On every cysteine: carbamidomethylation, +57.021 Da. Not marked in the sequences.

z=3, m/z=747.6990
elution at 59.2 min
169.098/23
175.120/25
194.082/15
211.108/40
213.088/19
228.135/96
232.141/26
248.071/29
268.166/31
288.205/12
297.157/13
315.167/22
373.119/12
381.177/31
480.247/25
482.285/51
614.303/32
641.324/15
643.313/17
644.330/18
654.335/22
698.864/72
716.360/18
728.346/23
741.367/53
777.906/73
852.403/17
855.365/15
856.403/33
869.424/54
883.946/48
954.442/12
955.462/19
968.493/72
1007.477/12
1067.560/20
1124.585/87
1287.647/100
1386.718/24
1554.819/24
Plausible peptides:
#1 VQSCPDPAVYGVVQSGDHIGR (99%)
Theoretical neutral mass: 2240.0644 Da | Matched intensity: 82% | Bond coverage: 15 of 20 | Taxon: Homo sapiens | Order not fixed by the main ion series: V1-Q2, P5-D6, P7-A8, G16-D17, H18-I19
Peak labels: 1287.647 = y12+; 228.135 = b2+; 1124.585 = y11+; 777.906 = y15++; 968.493 = y9+; 869.424 = y8+; 741.367 = y7+; 482.285 = y4+; 883.946 = y17++; 211.108 = b2-NH3+; 381.177 = internal PDPA; 268.166 = internal PAV; 248.071 = internal SC; 232.141 = y2+; 480.247 = internal PDPAV; 175.120 = y1+; 1386.718 = y13+; 1554.819 = y15+; 169.098 = internal PA; 315.167 = b3+; 654.335 = y6+; 1067.560 = y10+; 213.088 = internal PD; 644.330 = y12++; 852.403 = y8-NH3+; 643.313 = internal PDPAVY; 855.365 = b8+; 297.157 = b3-H2O+; 373.119 = internal CPD; 1007.477 = y19++; 954.442 = b9+

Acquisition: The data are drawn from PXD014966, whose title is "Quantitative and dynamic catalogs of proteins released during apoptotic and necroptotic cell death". Sample source (organism): Homo sapiens. Conditions of this sample: time: 3 h; method: label-free. The protease here was trypsin. The technique used to fragment the peptides was HCD.